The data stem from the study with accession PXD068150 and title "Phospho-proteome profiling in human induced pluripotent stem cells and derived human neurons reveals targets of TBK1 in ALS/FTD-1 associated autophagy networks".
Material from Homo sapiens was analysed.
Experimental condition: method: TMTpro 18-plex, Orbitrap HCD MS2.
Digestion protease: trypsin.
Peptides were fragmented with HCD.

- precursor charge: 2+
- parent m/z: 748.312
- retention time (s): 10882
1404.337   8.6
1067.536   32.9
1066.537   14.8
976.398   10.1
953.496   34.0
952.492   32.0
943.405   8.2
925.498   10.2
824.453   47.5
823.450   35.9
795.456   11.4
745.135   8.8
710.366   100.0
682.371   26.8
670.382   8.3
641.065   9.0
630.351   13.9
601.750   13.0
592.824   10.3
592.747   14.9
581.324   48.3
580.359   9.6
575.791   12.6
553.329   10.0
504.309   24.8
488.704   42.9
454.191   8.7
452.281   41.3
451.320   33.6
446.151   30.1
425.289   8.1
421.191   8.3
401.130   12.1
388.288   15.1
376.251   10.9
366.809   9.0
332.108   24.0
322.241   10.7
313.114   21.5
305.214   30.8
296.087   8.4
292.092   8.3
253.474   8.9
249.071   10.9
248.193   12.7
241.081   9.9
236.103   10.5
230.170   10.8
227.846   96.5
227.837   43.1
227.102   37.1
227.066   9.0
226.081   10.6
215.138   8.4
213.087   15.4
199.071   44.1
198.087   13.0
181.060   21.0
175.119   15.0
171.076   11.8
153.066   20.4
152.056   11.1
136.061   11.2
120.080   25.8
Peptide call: [TMTpro]-FEELENT[Phospho]DD (prob. 99%)
Modified residues: a TMTpro tag on the N-terminus and phosphorylation on T7
Molecular formula: C54[13C]7H92N11[15N]2O28P
Calculated mass: 1494.6088 Da
Species: Homo sapiens
Observed mass: 1494.609 Da
Peak identities: 249.071 [y2] | 452.281 [b1] | 581.324 [b2] | 710.366 [b3] | 823.450 [b4] | 952.492 [b5] | 1066.537 [b6] | 332.108 [y3-H3PO4] | 446.151 [y4-H3PO4] | 553.329 [a2] | 682.371 [a3] | 795.456 [a4] | 120.080 [imm F] | 305.214 [tag ion] | 953.496 [b5 M+1]